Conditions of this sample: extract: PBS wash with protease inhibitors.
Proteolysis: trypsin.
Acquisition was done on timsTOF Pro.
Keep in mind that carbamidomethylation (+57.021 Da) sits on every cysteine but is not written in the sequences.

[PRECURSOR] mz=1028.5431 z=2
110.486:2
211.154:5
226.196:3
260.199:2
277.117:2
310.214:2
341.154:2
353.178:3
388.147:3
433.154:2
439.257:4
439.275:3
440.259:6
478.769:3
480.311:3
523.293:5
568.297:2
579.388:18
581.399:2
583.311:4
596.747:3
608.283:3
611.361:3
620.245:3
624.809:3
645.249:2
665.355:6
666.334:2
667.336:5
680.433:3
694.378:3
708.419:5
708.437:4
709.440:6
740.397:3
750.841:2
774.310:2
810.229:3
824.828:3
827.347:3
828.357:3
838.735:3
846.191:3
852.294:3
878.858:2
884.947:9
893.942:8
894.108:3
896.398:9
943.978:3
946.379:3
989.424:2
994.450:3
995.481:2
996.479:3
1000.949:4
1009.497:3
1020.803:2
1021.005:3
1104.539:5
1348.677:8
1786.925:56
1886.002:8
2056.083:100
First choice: GLVPIVEPEILPDGDHDLK - 0.25 / GIVPIVEPEILPDGDHDLK - 0.25
Peak annotations, taking the likeliest candidate:
110.486:2 n/a
211.154:5 n/a
226.196:3 n/a
260.199:2 y2+
277.117:2 n/a
310.214:2 internal LVP
341.154:2 n/a
353.178:3 n/a
388.147:3 n/a
433.154:2 n/a
439.257:4 internal PIVE
439.275:3 n/a
440.259:6 n/a
478.769:3 n/a
480.311:3 b5+
523.293:5 n/a
568.297:2 n/a
579.388:18 b6+
581.399:2 n/a
583.311:4 n/a
596.747:3 n/a
608.283:3 n/a
611.361:3 n/a
620.245:3 n/a
624.809:3 n/a
645.249:2 n/a
665.355:6 internal PIVEPE
666.334:2 y12-NH3++
667.336:5 n/a
680.433:3 a7+
694.378:3 n/a
708.419:5 n/a
708.437:4 b7+
709.440:6 n/a
740.397:3 n/a
750.841:2 n/a
774.310:2 n/a
810.229:3 n/a
824.828:3 n/a
827.347:3 n/a
828.357:3 n/a
838.735:3 n/a
846.191:3 n/a
852.294:3 n/a
878.858:2 n/a
884.947:9 y16-H2O++
893.942:8 n/a
894.108:3 n/a
896.398:9 y8+
943.978:3 n/a
946.379:3 n/a
989.424:2 n/a
994.450:3 n/a
995.481:2 n/a
996.479:3 n/a
1000.949:4 n/a
1009.497:3 y9+
1020.803:2 n/a
1021.005:3 n/a
1104.539:5 n/a
1348.677:8 y12+
1786.925:56 y16+
1886.002:8 y17+
2056.083:100 n/a